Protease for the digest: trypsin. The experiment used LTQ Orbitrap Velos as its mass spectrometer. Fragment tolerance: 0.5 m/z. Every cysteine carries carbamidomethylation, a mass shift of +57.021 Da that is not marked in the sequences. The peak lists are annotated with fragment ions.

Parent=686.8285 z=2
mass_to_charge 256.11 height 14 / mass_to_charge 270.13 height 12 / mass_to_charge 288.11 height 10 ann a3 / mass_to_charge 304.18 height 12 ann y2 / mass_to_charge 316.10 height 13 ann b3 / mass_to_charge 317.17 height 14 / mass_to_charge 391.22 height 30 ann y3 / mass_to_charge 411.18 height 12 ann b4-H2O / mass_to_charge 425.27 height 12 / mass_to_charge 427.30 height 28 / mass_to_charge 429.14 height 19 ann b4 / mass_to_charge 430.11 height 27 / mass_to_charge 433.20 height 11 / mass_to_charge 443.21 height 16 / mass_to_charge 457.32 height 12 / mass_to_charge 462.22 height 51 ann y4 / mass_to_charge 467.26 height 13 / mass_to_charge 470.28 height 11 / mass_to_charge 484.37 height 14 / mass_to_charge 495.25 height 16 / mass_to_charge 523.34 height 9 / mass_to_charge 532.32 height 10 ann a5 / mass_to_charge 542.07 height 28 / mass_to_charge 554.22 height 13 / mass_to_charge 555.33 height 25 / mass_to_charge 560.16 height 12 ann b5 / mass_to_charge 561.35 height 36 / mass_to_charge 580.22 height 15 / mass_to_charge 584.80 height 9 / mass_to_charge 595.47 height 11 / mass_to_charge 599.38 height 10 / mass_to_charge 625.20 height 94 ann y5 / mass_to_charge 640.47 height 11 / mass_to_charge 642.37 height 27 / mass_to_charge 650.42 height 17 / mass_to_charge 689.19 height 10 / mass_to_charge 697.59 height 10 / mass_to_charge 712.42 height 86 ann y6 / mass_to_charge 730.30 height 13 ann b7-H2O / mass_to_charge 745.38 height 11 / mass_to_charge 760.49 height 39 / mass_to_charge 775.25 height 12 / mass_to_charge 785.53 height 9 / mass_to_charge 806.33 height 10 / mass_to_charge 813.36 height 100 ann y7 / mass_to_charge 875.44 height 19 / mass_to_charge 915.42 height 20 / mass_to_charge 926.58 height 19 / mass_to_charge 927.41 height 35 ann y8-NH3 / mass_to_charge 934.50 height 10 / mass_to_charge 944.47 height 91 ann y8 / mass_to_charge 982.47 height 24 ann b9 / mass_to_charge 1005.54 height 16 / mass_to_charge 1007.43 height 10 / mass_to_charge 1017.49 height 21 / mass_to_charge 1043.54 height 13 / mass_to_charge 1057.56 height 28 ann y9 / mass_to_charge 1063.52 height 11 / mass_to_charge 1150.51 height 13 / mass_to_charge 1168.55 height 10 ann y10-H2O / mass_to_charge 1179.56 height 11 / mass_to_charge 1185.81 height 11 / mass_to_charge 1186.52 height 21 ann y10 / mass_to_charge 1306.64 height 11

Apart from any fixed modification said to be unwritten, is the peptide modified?
No, none to report.

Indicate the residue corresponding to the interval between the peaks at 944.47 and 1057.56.
Observed 113.09, residue mass 113.08, matched to leucine or isoleucine (L/I).

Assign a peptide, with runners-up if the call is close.
#1 SVELMTSYASER: very high

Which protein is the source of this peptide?
Isobutyryl-CoA dehydrogenase, mitochondrial (CGC20_32915, A0A3S7X0K3), residues 285 to 296.